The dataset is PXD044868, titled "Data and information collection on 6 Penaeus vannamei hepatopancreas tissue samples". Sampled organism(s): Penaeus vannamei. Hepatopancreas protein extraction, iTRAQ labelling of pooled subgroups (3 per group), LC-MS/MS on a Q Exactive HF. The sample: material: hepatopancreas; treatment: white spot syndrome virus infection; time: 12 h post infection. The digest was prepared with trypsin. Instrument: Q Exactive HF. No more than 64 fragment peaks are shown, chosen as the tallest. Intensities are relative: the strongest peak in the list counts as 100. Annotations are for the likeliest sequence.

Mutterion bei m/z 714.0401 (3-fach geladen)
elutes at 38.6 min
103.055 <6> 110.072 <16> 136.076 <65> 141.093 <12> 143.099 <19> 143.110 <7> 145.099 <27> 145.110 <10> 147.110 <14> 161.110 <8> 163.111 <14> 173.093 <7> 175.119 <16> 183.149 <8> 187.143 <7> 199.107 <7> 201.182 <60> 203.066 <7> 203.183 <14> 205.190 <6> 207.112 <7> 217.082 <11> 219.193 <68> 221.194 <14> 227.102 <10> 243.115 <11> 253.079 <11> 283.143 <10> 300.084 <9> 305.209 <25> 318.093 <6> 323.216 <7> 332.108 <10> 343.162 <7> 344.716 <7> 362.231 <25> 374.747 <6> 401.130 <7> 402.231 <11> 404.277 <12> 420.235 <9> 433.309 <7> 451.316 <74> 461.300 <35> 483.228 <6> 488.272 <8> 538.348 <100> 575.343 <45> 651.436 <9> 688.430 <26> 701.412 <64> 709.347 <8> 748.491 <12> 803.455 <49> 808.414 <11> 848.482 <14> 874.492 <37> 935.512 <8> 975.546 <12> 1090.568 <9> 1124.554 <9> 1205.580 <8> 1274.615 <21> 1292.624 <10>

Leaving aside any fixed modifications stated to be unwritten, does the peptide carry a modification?
Yes, it bears an iTRAQ 8-plex tag on the N-terminus and an iTRAQ 8-plex tag on K14.

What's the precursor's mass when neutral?
Using (m/z − 1.00728) × 3, the mass is 2139.098 Da.

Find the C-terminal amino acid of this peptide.
K (lysine).

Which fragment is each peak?
451.316 → y1 +K(+304.21)
538.348 → y2 +S
701.412 → y3 +Y
848.482 → y4 +F
935.512 → y5 +S
362.231 → b1 +(+304.21)-G
461.300 → b2 +V
575.343 → b3 +N
688.430 → b4 +L
803.455 → b5 +D
874.492 → b6 +A
975.546 → b7 +T
1090.568 → b8 +D
1205.580 → b9 +D
1292.624 → b10 +S
1274.615 → b10-H2O
433.309 → a2
173.093 → internal AT
203.066 → internal DS
217.082 → internal TD
300.084 → internal DDS-H2O
318.093 → internal DDS
332.108 → internal TDD
343.162 → internal NLD
136.076 → imm(Y)

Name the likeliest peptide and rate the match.
(+304.21)-GVNLDATDDSFYSK(+304.21) - confident